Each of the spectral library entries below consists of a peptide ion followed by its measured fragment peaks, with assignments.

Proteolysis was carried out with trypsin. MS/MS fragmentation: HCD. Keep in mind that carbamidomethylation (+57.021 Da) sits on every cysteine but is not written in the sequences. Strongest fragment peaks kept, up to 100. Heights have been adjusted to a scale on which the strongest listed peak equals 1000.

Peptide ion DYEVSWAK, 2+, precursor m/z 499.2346
143.118: 162
145.097: 20
146.059: 33
147.113: 178 "y1"
157.134: 26
158.093: 17
159.091: 132 "Imm-W"
171.113: 173
171.149: 15
173.092: 17
175.119: 64
183.112: 67
183.149: 54
185.128: 22
186.087: 22
187.086: 15
187.107: 19
188.070: 26
191.081: 59
196.144: 83
197.128: 74
197.164: 22
199.180: 29
200.139: 28 "y2-H2O"
201.123: 101 "y2-NH3"
206.080: 30
211.107: 16
211.144: 27
214.155: 63
215.139: 90
218.150: 115 "y2"
224.139: 71
228.134: 63
229.118: 31
233.092: 68
233.164: 25
239.175: 17
242.150: 17
243.108: 36
246.122: 26
249.123: 16
249.161: 20
251.102: 1000 "a2"
260.197: 98
261.085: 20 "b2-H2O"
272.169: 15
274.119: 64
279.097: 132 "b2"
283.141: 16
285.156: 20
286.152: 16
293.112: 16
298.139: 32
302.134: 17
309.964: 15
326.168: 16
339.165: 19
351.202: 30
356.193: 26
357.249: 429
364.155: 18
375.224: 30
382.210: 19
404.230: 88 "y3"
408.143: 24 "b3"
416.262: 18
424.299: 17
440.213: 16
440.361: 22
468.357: 20
469.268: 16
490.306: 34
491.261: 193 "y4"
502.237: 18
513.278: 19
527.354: 29
530.232: 20
530.301: 107
534.295: 16
585.361: 96
590.331: 210 "y5"
598.392: 79
609.324: 17
614.351: 20
623.343: 73
629.314: 21
643.389: 197
656.399: 19
690.350: 27
695.403: 22
701.362: 100 "y6-H2O"
712.436: 104
719.370: 225 "y6"
739.358: 32
756.481: 142
757.471: 76
773.381: 22
825.520: 85
869.547: 19
897.567: 34
Posterior probability: 0.99

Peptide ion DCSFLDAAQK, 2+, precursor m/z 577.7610
143.082: 20 "internal AA"
143.117: 38
147.112: 166 "y1"
157.061: 41
159.076: 222 "internal DA-CO"
168.028: 25
171.113: 20
173.114: 37
173.128: 1000
175.119: 26
180.061: 22
180.088: 19
185.042: 19
185.056: 193
187.071: 33 "internal DA"
189.101: 33
200.102: 57 "internal AQ"
201.123: 218 "internal LD-CO"
207.112: 105 "internal SF-CO"
213.031: 22
217.081: 51
226.081: 27
227.067: 33
229.118: 40 "internal LD"
230.060: 27
234.054: 41
235.107: 98 "internal SF"
236.068: 31
240.135: 44
242.011: 62
244.093: 28
245.076: 140
248.069: 209 "a2"
248.160: 107
254.077: 273
257.161: 137 "y2-H2O"
258.108: 54 "internal DAA"
258.143: 236 "y2-NH3"
259.037: 199
270.624: 26
271.139: 40 "internal AAQ"
272.087: 378
275.172: 233 "y2"
276.065: 420 "b2"
280.134: 24
281.566: 23
298.139: 47
300.155: 101 "internal LDA"
316.151: 64
319.377: 25
321.267: 23
327.072: 30
330.180: 42
344.146: 27
345.086: 183 "b3-H2O"
346.208: 269 "y3"
363.099: 111 "b3"
364.147: 36
371.193: 53 "internal LDAA"
377.130: 28
395.230: 132
417.246: 347 "y4"
433.432: 24
445.195: 50
447.225: 31 "internal FLDA"
463.220: 43 "internal SFLD"
492.154: 45 "b4-H2O"
516.244: 39
518.259: 32
524.272: 37
532.272: 519 "y5"
542.208: 32
605.290: 113
611.305: 269
645.355: 582 "y6"
663.760: 29
710.367: 179
792.426: 342 "y7"
839.413: 130
862.440: 30 "y8-NH3"
879.455: 834 "y8"
954.435: 489
Posterior probability: 0.99

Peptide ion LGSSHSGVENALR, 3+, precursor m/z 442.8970
143.117: 77 "a2"
145.060: 18 "internal GS"
147.112: 26
150.065: 28
156.113: 16
158.092: 36 "y1-NH3"
171.112: 91 "b2"
173.176: 14
175.119: 261 "y1"
197.104: 18 "internal SH-CO"
207.088: 25 "internal SH-H2O"
208.072: 20
223.957: 17
225.098: 184 "internal SH"
242.100: 18
244.092: 19 "internal EN"
264.108: 27
271.176: 40 "y2-NH3"
276.109: 36
284.103: 19
288.202: 217 "y2"
294.118: 29 "internal SSH-H2O"
297.120: 19
305.137: 20
312.130: 46 "internal SSH"
323.145: 95
341.157: 177
349.183: 33
351.142: 40
354.147: 19
359.240: 100 "y3"
362.169: 25
369.153: 168 "internal GSSH"
371.206: 33
428.187: 45
435.247: 23
454.517: 43
456.183: 116
456.251: 28
473.283: 318 "y4"
482.750: 175 "y9-H2O++"
491.757: 218 "y9++"
495.200: 27
509.236: 22
510.198: 24
513.210: 37
516.317: 33
526.263: 56 "y10-H2O++"
535.275: 40 "y10++"
558.253: 27
569.780: 32 "y11-H2O++"
578.786: 25 "y11++"
579.289: 76
584.295: 87
589.296: 40
590.287: 30
594.265: 36
598.296: 228 "y12-H2O++"
598.794: 323 "y12-H2O++ isotope"
602.326: 355 "y5"
607.299: 442 "y12++"
612.275: 24
613.292: 36
626.290: 32 "b7"
701.397: 99 "y6"
725.360: 78 "b8"
758.414: 532 "y7"
827.440: 89 "y8-H2O"
828.427: 84 "y8-NH3"
845.448: 1000 "y8"
855.432: 35
926.406: 26
1017.704: 26
1340.319: 27
Posterior probability: 0.99

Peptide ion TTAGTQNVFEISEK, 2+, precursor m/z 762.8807
141.065: 78 "internal GT-H2O"
141.102: 36
145.097: 31 "internal TA-CO"
147.112: 235 "y1"
149.606: 26
157.097: 103
159.076: 69 "internal GT"
169.132: 47
173.092: 35 "internal TA"
175.107: 358 "a2"
184.108: 42
185.056: 47
185.078: 59
185.092: 902 "b2-H2O"
188.828: 34
190.797: 26
191.071: 30
193.585: 31
197.090: 79
197.128: 49
200.104: 32
201.122: 34 "internal IS"
203.102: 289 "b2"
212.103: 220 "internal TQ-H2O"
218.149: 81
227.065: 40
227.102: 58
230.114: 173 "internal TQ"
233.131: 174
240.133: 47
242.077: 157
243.094: 336
244.094: 217
249.159: 562
251.813: 35
256.129: 341 "b3-H2O"
257.128: 46
258.145: 80 "y2-H2O"
260.087: 65
269.124: 74 "internal GTQ-H2O"
269.363: 36
276.154: 74 "y2"
277.119: 63 "internal FE"
277.154: 224
287.136: 59 "internal GTQ"
304.303: 40
313.150: 93 "b4-H2O"
325.151: 53
331.126: 61
340.158: 46
345.180: 38 "y3-H2O"
348.059: 43
358.124: 63
363.187: 860 "y3"
396.194: 44
405.209: 146
451.144: 53
456.194: 43
458.260: 53 "y4-H2O"
459.179: 52
468.170: 718
469.156: 286
476.271: 521 "y4"
486.181: 272
490.231: 70 "internal NVFE"
542.263: 60
554.260: 65
587.301: 51 "y5-H2O"
605.312: 404 "y5"
617.813: 156
653.328: 49
752.381: 1000 "y6"
849.417: 73
851.447: 439 "y7"
857.211: 52
858.425: 205
965.491: 543 "y8"
1076.529: 230 "y9-NH3"
1093.554: 304 "y9"
1176.605: 65
1194.609: 76
1195.596: 91
1234.603: 86 "y11-NH3"
1251.620: 525 "y11"
1256.593: 53
1262.635: 69
1263.628: 91
1304.657: 61
1322.650: 442 "y12"
1516.512: 59
Posterior probability: 0.99

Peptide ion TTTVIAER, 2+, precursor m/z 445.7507
144.077: 63
147.112: 74
149.045: 106
155.118: 14
157.097: 101
157.108: 11 "y1-H2O"
158.092: 35 "y1-NH3"
167.055: 139
172.072: 164
173.129: 78
175.107: 158 "a2"
175.119: 100 "y1"
183.112: 11
185.092: 109 "b2-H2O"
185.165: 12
201.086: 13
201.124: 54
203.102: 113 "b2"
209.091: 33
212.103: 15
214.119: 29
215.139: 57
223.063: 34
224.102: 16
225.042: 75
226.119: 64
232.140: 40
237.087: 33
238.155: 16
240.135: 18
242.113: 36
253.130: 12
254.113: 43
255.149: 31
258.144: 12
260.197: 63
268.129: 68
269.126: 17
270.148: 12
271.140: 76
272.175: 148
276.154: 13 "a3"
285.010: 13
286.139: 91 "b3-H2O"
287.137: 44 "y2-NH3"
300.170: 52
304.161: 14 "y2"
314.207: 11 "internal TVI"
315.176: 39
324.988: 44
339.203: 13
341.017: 98
341.219: 12
342.995: 57
358.172: 45 "y3-NH3"
358.981: 15
359.028: 1000
359.074: 15
359.983: 16
361.026: 10
371.157: 12
375.197: 179 "y3"
377.217: 86
379.176: 51
385.207: 11 "b4-H2O"
397.218: 13
401.253: 12
414.733: 33
427.741: 17
428.262: 95
429.086: 13
429.259: 11
471.260: 29 "y4-NH3"
488.210: 16
488.282: 464 "y4"
492.258: 120
539.291: 62
557.304: 309
587.350: 272
597.334: 12
603.296: 61
604.288: 14
621.302: 278
644.373: 30
648.357: 72
656.376: 54
688.398: 490 "y6"
688.515: 17
713.398: 34
720.374: 36
723.377: 50
777.396: 100
787.375: 77
789.448: 42 "y7"
Posterior probability: 0.99